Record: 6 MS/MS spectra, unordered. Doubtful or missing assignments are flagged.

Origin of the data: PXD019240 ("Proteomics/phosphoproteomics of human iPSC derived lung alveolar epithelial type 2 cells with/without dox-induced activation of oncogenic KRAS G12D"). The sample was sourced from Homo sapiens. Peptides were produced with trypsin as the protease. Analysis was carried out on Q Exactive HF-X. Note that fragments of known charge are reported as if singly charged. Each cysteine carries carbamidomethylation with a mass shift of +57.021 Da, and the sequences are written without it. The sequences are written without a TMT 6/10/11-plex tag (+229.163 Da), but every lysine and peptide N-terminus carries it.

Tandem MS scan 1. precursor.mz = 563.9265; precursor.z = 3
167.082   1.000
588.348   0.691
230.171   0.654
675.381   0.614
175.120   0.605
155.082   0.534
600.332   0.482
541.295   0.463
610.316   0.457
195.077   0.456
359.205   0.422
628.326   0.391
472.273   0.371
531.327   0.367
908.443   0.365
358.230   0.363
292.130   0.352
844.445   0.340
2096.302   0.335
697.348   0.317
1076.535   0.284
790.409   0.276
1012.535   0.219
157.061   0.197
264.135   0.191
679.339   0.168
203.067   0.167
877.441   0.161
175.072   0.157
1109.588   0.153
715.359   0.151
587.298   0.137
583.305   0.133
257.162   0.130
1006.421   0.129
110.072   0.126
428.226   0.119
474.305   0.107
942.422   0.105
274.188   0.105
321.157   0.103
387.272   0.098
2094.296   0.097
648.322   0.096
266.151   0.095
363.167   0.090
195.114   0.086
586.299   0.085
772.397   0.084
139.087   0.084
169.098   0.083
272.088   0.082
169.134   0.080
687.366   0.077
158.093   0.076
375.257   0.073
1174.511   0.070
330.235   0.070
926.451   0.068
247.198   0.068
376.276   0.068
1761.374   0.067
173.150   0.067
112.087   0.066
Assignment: QNS(ph)SSSDSGGSIVR, 0.80 / QNSS(ph)SSDSGGSIVR, 0.10 / QNSSS(ph)SDSGGSIVR, 0.05
The fragments leave the site open.
Organism: Homo sapiens
Assigned peaks, taking the likeliest candidate:
167.082   1.000 unknown
588.348   0.691 y6
230.171   0.654 tag ion
675.381   0.614 y7
175.120   0.605 y1
155.082   0.534 unknown
600.332   0.482 unknown
541.295   0.463 b3-H3PO4
610.316   0.457 unknown
195.077   0.456 unknown
359.205   0.422 unknown
628.326   0.391 b4-H3PO4
472.273   0.371 b2
531.327   0.367 y5
908.443   0.365 unknown
358.230   0.363 b1
292.130   0.352 unknown
844.445   0.340 unknown
2096.302   0.335 unknown
697.348   0.317 unknown
1076.535   0.284 unknown
790.409   0.276 y8
1012.535   0.219 unknown
157.061   0.197 unknown
264.135   0.191 unknown
679.339   0.168 unknown
203.067   0.167 unknown
877.441   0.161 y9
175.072   0.157 unknown
1109.588   0.153 unknown
715.359   0.151 b5-H3PO4
587.298   0.137 unknown
583.305   0.133 unknown
257.162   0.130 y2-NH3
1006.421   0.129 unknown
110.072   0.126 unknown
428.226   0.119 unknown
474.305   0.107 y4
942.422   0.105 unknown
274.188   0.105 y2
321.157   0.103 unknown
387.272   0.098 y3
2094.296   0.097 unknown
648.322   0.096 unknown
266.151   0.095 unknown
363.167   0.090 unknown
195.114   0.086 unknown
586.299   0.085 unknown
772.397   0.084 y8-H2O
139.087   0.084 unknown
169.098   0.083 unknown
272.088   0.082 unknown
169.134   0.080 unknown
687.366   0.077 unknown
158.093   0.076 y1-NH3
375.257   0.073 unknown
1174.511   0.070 unknown
330.235   0.070 a1
926.451   0.068 unknown
247.198   0.068 unknown
376.276   0.068 unknown
1761.374   0.067 unknown
173.150   0.067 unknown
112.087   0.066 imm. R-NH3

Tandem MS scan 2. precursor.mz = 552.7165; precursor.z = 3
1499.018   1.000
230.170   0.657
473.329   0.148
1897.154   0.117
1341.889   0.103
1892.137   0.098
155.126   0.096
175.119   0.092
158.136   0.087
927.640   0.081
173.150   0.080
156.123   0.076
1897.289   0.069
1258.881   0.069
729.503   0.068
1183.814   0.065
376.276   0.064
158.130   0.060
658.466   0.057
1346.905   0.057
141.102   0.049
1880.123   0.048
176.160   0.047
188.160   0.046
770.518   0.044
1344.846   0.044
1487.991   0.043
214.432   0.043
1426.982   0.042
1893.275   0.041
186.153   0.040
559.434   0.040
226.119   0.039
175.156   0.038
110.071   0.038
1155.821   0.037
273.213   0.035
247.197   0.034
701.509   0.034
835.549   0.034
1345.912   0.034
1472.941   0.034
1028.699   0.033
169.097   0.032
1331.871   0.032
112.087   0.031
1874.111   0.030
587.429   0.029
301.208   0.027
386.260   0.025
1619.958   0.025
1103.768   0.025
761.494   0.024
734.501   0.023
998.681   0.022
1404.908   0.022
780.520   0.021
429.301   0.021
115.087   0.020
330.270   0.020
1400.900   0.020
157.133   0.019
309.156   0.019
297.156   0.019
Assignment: AKAPKPK, 0.90
Theoretical neutral mass: 1655.1269 Da
Organism: Homo sapiens
Assigned peaks:
1499.018   1.000 unknown
230.170   0.657 tag ion
473.329   0.148 y2
1897.154   0.117 unknown
1341.889   0.103 unknown
1892.137   0.098 unknown
155.126   0.096 unknown
175.119   0.092 unknown
158.136   0.087 unknown
927.640   0.081 y4
173.150   0.080 unknown
156.123   0.076 unknown
1897.289   0.069 unknown
1258.881   0.069 unknown
729.503   0.068 b3
1183.814   0.065 b5
376.276   0.064 y1
158.130   0.060 unknown
658.466   0.057 b2
1346.905   0.057 unknown
141.102   0.049 unknown
1880.123   0.048 unknown
176.160   0.047 unknown
188.160   0.046 unknown
770.518   0.044 unknown
1344.846   0.044 unknown
1487.991   0.043 unknown
214.432   0.043 unknown
1426.982   0.042 unknown
1893.275   0.041 unknown
186.153   0.040 unknown
559.434   0.040 unknown
226.119   0.039 unknown
175.156   0.038 unknown
110.071   0.038 unknown
1155.821   0.037 a5
273.213   0.035 a1
247.197   0.034 unknown
701.509   0.034 a3
835.549   0.034 unknown
1345.912   0.034 unknown
1472.941   0.034 unknown
1028.699   0.033 unknown
169.097   0.032 unknown
1331.871   0.032 unknown
112.087   0.031 unknown
1874.111   0.030 unknown
587.429   0.029 unknown
301.208   0.027 b1
386.260   0.025 unknown
1619.958   0.025 unknown
1103.768   0.025 unknown
761.494   0.024 unknown
734.501   0.023 unknown
998.681   0.022 y5
1404.908   0.022 unknown
780.520   0.021 unknown
429.301   0.021 unknown
115.087   0.020 unknown
330.270   0.020 unknown
1400.900   0.020 unknown
157.133   0.019 unknown
309.156   0.019 unknown
297.156   0.019 unknown

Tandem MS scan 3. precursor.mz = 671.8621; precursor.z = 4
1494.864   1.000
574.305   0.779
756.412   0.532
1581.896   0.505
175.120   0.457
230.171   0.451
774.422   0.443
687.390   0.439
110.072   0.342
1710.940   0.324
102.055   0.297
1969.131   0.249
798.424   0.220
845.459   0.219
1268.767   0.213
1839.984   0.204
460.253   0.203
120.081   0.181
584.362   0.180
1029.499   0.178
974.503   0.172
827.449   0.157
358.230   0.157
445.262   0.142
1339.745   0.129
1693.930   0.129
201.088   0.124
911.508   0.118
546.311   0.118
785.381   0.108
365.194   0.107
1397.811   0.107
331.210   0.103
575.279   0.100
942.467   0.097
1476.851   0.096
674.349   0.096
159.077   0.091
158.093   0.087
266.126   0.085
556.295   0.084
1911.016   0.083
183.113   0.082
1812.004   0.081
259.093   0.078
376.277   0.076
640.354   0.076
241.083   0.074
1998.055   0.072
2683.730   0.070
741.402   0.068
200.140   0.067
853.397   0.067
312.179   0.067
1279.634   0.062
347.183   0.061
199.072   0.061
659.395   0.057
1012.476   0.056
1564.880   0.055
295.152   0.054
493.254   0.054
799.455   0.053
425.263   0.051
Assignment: QSELSAEESPEKLGTSQLHR, 0.99
Theoretical neutral mass: 2683.4183 Da
Organism: Homo sapiens
Assigned peaks:
1494.864   1.000 y11
574.305   0.779 b3
756.412   0.532 b5-H2O
1581.896   0.505 y12
175.120   0.457 y1
230.171   0.451 tag ion
774.422   0.443 b5
687.390   0.439 b4
110.072   0.342 imm. H
1710.940   0.324 y13
102.055   0.297 imm. E
1969.131   0.249 unknown
798.424   0.220 y7
845.459   0.219 b6
1268.767   0.213 y9
1839.984   0.204 y14
460.253   0.203 unknown
120.081   0.181 unknown
584.362   0.180 internal-PEK
1029.499   0.178 unknown
974.503   0.172 b7
827.449   0.157 b6-H2O
358.230   0.157 b1
445.262   0.142 b2
1339.745   0.129 unknown
1693.930   0.129 unknown
201.088   0.124 internal-AE
911.508   0.118 y8
546.311   0.118 a3
785.381   0.108 unknown
365.194   0.107 unknown
1397.811   0.107 y10
331.210   0.103 unknown
575.279   0.100 unknown
942.467   0.097 unknown
1476.851   0.096 y11-H2O
674.349   0.096 unknown
159.077   0.091 internal-SA
158.093   0.087 y1-NH3
266.126   0.085 unknown
556.295   0.084 b3-H2O
1911.016   0.083 y15
183.113   0.082 unknown
1812.004   0.081 unknown
259.093   0.078 internal-EE
376.277   0.076 unknown
640.354   0.076 y5
241.083   0.074 internal-EE-H2O
1998.055   0.072 y16
2683.730   0.070 unknown
741.402   0.068 y6
200.140   0.067 unknown
853.397   0.067 unknown
312.179   0.067 y2
1279.634   0.062 unknown
347.183   0.061 unknown
199.072   0.061 unknown
659.395   0.057 a4
1012.476   0.056 unknown
1564.880   0.055 y12-NH3
295.152   0.054 y2-NH3
493.254   0.054 unknown
799.455   0.053 unknown
425.263   0.051 y3

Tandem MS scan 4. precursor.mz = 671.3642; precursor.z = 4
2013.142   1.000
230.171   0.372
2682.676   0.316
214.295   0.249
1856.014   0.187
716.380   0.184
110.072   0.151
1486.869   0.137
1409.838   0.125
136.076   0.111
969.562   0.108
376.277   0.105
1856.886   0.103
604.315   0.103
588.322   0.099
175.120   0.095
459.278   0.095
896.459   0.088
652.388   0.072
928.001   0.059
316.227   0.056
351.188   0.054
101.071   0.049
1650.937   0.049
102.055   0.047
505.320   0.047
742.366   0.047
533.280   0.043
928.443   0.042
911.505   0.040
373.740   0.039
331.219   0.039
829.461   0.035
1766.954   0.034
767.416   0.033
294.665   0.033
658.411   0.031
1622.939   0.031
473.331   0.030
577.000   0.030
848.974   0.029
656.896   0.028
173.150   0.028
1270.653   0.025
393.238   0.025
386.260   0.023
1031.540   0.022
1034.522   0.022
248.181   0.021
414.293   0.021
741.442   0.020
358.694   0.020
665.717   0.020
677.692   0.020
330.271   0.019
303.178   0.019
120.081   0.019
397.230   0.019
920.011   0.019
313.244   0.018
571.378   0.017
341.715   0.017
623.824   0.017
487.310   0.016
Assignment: TQEQISNVKYHEDFEK, 0.99
Theoretical neutral mass: 2681.4269 Da
Organism: Homo sapiens
Assigned peaks:
2013.142   1.000 unknown
230.171   0.372 tag ion
2682.676   0.316 unknown
214.295   0.249 unknown
1856.014   0.187 unknown
716.380   0.184 b4
110.072   0.151 imm. H
1486.869   0.137 b9
1409.838   0.125 unknown
136.076   0.111 imm. Y
969.562   0.108 unknown
376.277   0.105 y1
1856.886   0.103 unknown
604.315   0.103 unknown
588.322   0.099 b3
175.120   0.095 unknown
459.278   0.095 b2
896.459   0.088 y5
652.388   0.072 y3
928.001   0.059 unknown
316.227   0.056 unknown
351.188   0.054 unknown
101.071   0.049 imm. Q
1650.937   0.049 unknown
102.055   0.047 imm. E
505.320   0.047 y2
742.366   0.047 unknown
533.280   0.043 unknown
928.443   0.042 unknown
911.505   0.040 unknown
373.740   0.039 unknown
331.219   0.039 b1
829.461   0.035 b5
1766.954   0.034 y10
767.416   0.033 y4
294.665   0.033 unknown
658.411   0.031 internal-SNVK
1622.939   0.031 unknown
473.331   0.030 unknown
577.000   0.030 unknown
848.974   0.029 unknown
656.896   0.028 unknown
173.150   0.028 unknown
1270.653   0.025 unknown
393.238   0.025 unknown
386.260   0.023 unknown
1031.540   0.022 unknown
1034.522   0.022 unknown
248.181   0.021 unknown
414.293   0.021 unknown
741.442   0.020 unknown
358.694   0.020 unknown
665.717   0.020 unknown
677.692   0.020 b13 3+
330.271   0.019 unknown
303.178   0.019 unknown
120.081   0.019 imm. F
397.230   0.019 unknown
920.011   0.019 unknown
313.244   0.018 unknown
571.378   0.017 internal-NVK
341.715   0.017 unknown
623.824   0.017 unknown
487.310   0.016 y2-H2O

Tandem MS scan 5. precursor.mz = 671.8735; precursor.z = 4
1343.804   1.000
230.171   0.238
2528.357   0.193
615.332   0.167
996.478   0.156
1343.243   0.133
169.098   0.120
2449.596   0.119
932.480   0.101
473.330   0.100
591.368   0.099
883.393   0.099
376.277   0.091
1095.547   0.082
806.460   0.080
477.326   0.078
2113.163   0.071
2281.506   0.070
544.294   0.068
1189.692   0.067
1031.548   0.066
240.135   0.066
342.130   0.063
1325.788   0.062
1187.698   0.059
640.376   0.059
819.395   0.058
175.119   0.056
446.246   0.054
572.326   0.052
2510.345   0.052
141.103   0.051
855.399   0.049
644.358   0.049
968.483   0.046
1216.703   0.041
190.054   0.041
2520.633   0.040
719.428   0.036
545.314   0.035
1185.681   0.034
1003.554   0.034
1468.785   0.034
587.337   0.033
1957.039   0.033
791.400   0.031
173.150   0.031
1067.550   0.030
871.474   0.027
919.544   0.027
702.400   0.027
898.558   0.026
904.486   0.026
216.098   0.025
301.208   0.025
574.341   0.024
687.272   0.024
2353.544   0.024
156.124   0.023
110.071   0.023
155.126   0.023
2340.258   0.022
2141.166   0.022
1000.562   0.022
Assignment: VQDHSKAEDEWKAQVAR, 0.90
Theoretical neutral mass: 2683.4650 Da
Organism: Homo sapiens
Assigned peaks:
1343.804   1.000 unknown
230.171   0.238 tag ion
2528.357   0.193 unknown
615.332   0.167 unknown
996.478   0.156 unknown
1343.243   0.133 unknown
169.098   0.120 unknown
2449.596   0.119 unknown
932.480   0.101 unknown
473.330   0.100 unknown
591.368   0.099 unknown
883.393   0.099 unknown
376.277   0.091 unknown
1095.547   0.082 unknown
806.460   0.080 unknown
477.326   0.078 unknown
2113.163   0.071 y14
2281.506   0.070 unknown
544.294   0.068 unknown
1189.692   0.067 unknown
1031.548   0.066 unknown
240.135   0.066 unknown
342.130   0.063 unknown
1325.788   0.062 unknown
1187.698   0.059 unknown
640.376   0.059 unknown
819.395   0.058 unknown
175.119   0.056 y1
446.246   0.054 unknown
572.326   0.052 b3
2510.345   0.052 unknown
141.103   0.051 unknown
855.399   0.049 unknown
644.358   0.049 unknown
968.483   0.046 unknown
1216.703   0.041 y8
190.054   0.041 unknown
2520.633   0.040 unknown
719.428   0.036 unknown
545.314   0.035 unknown
1185.681   0.034 unknown
1003.554   0.034 unknown
1468.785   0.034 b9
587.337   0.033 unknown
1957.039   0.033 unknown
791.400   0.031 unknown
173.150   0.031 unknown
1067.550   0.030 unknown
871.474   0.027 unknown
919.544   0.027 unknown
702.400   0.027 unknown
898.558   0.026 unknown
904.486   0.026 unknown
216.098   0.025 unknown
301.208   0.025 unknown
574.341   0.024 unknown
687.272   0.024 unknown
2353.544   0.024 unknown
156.124   0.023 unknown
110.071   0.023 imm. H
155.126   0.023 unknown
2340.258   0.022 b14
2141.166   0.022 b12
1000.562   0.022 unknown

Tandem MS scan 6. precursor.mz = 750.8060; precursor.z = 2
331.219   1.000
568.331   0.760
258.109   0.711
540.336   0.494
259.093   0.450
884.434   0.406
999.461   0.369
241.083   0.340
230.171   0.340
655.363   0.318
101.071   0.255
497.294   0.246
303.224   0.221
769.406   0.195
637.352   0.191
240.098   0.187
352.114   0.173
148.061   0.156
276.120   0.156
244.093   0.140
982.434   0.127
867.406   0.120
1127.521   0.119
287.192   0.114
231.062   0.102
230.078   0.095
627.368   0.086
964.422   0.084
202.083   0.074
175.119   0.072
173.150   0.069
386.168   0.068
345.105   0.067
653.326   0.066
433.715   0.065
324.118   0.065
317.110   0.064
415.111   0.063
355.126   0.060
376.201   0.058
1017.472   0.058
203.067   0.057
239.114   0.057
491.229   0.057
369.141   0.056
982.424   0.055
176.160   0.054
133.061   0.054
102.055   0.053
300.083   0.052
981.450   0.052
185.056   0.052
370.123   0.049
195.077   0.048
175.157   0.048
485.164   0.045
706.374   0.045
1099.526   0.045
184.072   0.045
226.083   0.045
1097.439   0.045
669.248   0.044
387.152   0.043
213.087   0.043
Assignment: TPS(ph)ASNDDQQE, 0.95
Theoretical neutral mass: 1499.5980 Da
Organism: Homo sapiens
Assigned peaks:
331.219   1.000 b1
568.331   0.760 b4-H3PO4
258.109   0.711 y2-H2O
540.336   0.494 unknown
259.093   0.450 y2-NH3
884.434   0.406 b7-H3PO4
999.461   0.369 b8-H3PO4
241.083   0.340 unknown
230.171   0.340 tag ion
655.363   0.318 b5-H3PO4
101.071   0.255 imm. Q
497.294   0.246 b3-H3PO4
303.224   0.221 a1
769.406   0.195 b6-H3PO4
637.352   0.191 unknown
240.098   0.187 unknown
352.114   0.173 unknown
148.061   0.156 y1
276.120   0.156 y2
244.093   0.140 internal-DQ
982.434   0.127 unknown
867.406   0.120 unknown
1127.521   0.119 b9-H3PO4
287.192   0.114 unknown
231.062   0.102 internal-DD
230.078   0.095 internal-ND
627.368   0.086 unknown
964.422   0.084 unknown
202.083   0.074 internal-SN
175.119   0.072 unknown
173.150   0.069 unknown
386.168   0.068 y3-H2O
345.105   0.067 internal-NDD
653.326   0.066 unknown
433.715   0.065 unknown
324.118   0.065 unknown
317.110   0.064 internal-SND
415.111   0.063 unknown
355.126   0.060 unknown
376.201   0.058 unknown
1017.472   0.058 unknown
203.067   0.057 internal-DD-CO
239.114   0.057 unknown
491.229   0.057 unknown
369.141   0.056 unknown
982.424   0.055 unknown
176.160   0.054 unknown
133.061   0.054 unknown
102.055   0.053 imm. E
300.083   0.052 unknown
981.450   0.052 unknown
185.056   0.052 unknown
370.123   0.049 unknown
195.077   0.048 unknown
175.157   0.048 unknown
485.164   0.045 unknown
706.374   0.045 unknown
1099.526   0.045 unknown
184.072   0.045 internal-SN-H2O
226.083   0.045 unknown
1097.439   0.045 b8
669.248   0.044 unknown
387.152   0.043 y3-NH3
213.087   0.043 unknown